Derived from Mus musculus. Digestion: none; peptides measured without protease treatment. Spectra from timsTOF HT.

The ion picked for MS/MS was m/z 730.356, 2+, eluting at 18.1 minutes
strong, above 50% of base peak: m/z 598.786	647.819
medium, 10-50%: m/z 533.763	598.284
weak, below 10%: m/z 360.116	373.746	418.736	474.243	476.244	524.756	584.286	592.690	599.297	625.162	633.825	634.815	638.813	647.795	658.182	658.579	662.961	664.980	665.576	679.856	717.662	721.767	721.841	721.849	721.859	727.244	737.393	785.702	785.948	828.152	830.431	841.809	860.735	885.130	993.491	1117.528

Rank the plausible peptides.
PRKPEEVDDEVF
Confidence: 99%

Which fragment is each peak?
b7++: 418.736
b8++: 476.244
b9-H2O++: 524.756
b9++: 533.763
b10++: 598.284
b10++ M+1: 598.786
b11-H2O++: 638.813
b11++: 647.819
precursor-NH3++: 721.841
b6: 737.393

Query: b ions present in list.
b6, b7, b8, b9, b10 and b11.

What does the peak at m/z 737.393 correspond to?
m/z 737.393: b6, the first 6 residues (PRKPEE), charge 1+.

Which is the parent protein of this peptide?
Ornithine transcarbamylase, mitochondrial (Otc, P11725), residues 305 to 316.